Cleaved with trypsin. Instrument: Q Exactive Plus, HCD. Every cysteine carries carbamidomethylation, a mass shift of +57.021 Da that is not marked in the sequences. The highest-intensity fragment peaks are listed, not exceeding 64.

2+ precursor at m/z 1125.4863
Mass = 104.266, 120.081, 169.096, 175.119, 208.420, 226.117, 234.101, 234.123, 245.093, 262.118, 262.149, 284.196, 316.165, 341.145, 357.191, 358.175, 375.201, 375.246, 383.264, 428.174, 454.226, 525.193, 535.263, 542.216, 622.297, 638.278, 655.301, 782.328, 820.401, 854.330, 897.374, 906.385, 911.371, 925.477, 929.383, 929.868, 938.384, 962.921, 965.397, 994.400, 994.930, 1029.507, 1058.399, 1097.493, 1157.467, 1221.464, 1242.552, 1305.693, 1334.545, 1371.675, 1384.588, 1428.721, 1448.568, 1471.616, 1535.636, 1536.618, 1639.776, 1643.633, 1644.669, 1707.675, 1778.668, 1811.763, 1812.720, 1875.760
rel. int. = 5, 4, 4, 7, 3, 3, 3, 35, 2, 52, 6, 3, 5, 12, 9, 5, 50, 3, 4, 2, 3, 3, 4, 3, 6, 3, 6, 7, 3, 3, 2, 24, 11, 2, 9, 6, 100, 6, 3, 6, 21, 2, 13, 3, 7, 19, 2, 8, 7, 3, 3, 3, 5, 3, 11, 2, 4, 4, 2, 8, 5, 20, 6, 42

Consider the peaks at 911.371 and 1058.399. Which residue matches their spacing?
Gap of 147.028 observed, consistent with residue mass 147.035 for methionine (M) with oxidation.

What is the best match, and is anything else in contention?
NFLPAGDSNLYM[Oxidation]ECSCLSR - firm, 99%

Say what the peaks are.
938.384 y16++, 262.118 b2, 375.201 b3, 1875.760 b16, 234.123 a2, 906.385 y16-CH4SO++, 994.930 y17++, 1811.763 y16-CH4SO, 1221.464 y9, 1058.399 y8, 341.145 internal-PAGD, 1535.636 y12, 911.371 y7, 929.383 y16-H2O++, 357.191 b3-H2O, 1707.675 y14, 782.328 y6, 1157.467 y9-CH4SO, 175.119 y1, 1334.545 y10, 622.297 y5, 962.921 y17-CH4SO++, 929.868 y16-NH3++, 994.400 y8-CH4SO, 262.149 y2, 358.175 b3-NH3, 120.081 Imm-F, 169.096 internal-PA, 535.263 y4, 226.117 internal-PAG, 542.216 internal-PAGDSN, 854.330 y14++, 1384.588 y11-CH4SO, 1029.507 b10, 245.093 b2-NH3, 428.174 internal-PAGDS

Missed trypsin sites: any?
No, none.